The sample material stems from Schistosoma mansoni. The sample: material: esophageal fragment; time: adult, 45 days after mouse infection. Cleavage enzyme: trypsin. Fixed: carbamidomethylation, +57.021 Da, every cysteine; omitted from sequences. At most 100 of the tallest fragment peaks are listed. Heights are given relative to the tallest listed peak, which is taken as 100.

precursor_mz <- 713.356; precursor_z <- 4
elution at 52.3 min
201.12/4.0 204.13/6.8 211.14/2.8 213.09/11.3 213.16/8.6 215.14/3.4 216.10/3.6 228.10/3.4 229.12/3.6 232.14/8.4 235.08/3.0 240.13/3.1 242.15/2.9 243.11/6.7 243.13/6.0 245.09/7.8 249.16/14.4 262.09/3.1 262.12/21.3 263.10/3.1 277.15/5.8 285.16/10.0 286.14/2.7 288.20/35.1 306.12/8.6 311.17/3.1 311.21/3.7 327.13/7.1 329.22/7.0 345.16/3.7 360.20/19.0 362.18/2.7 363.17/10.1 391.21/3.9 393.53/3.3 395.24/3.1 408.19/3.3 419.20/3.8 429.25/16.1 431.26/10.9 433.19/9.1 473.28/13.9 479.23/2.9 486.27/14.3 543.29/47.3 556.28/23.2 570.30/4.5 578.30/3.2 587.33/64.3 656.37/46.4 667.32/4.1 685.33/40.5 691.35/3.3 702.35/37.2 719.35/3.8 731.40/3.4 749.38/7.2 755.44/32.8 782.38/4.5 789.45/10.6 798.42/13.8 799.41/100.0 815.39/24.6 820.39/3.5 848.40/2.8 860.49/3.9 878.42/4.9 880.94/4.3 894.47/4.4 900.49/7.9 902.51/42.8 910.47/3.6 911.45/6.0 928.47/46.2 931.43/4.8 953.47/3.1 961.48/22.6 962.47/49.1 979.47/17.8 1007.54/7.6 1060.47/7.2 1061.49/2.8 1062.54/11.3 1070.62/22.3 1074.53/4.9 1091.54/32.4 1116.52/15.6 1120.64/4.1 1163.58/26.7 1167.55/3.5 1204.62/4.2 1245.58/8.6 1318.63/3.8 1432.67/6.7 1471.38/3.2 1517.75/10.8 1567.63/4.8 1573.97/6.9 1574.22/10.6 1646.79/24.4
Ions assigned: y7 = 799.41, y5 = 587.33, y8 = 962.47, b8 = 928.47, y6-NH3 = 685.33, y6 = 702.35, b9 = 1091.54, b7 = 815.39, y14 = 1646.79, y3 = 360.20, internal LY-CO = 249.16, y4 = 473.28, internal PD = 213.09, y13 = 1517.75, y2 = 232.14, y9-NH3 = 1060.47, internal PDN = 327.13, b3 = 329.22, internal QN = 243.11, internal EL = 243.13, b8-NH3 = 911.45, internal LY = 277.15, y7-NH3 = 782.38, y5-NH3 = 570.30, b10 = 1204.62, b3-H2O = 311.21, b8-H2O = 910.47, internal EL-CO = 215.14, internal IQ = 242.15
Hits:
1. SKIQNDELYLEGIRNDYPDNLQGR (99%)
Mods: none
Bond coverage: 13 of 23
Measured neutral mass: 2849.395 Da
Order not shown by the fragments: S1-I3, Q4-E7, G12-D16, G23-R24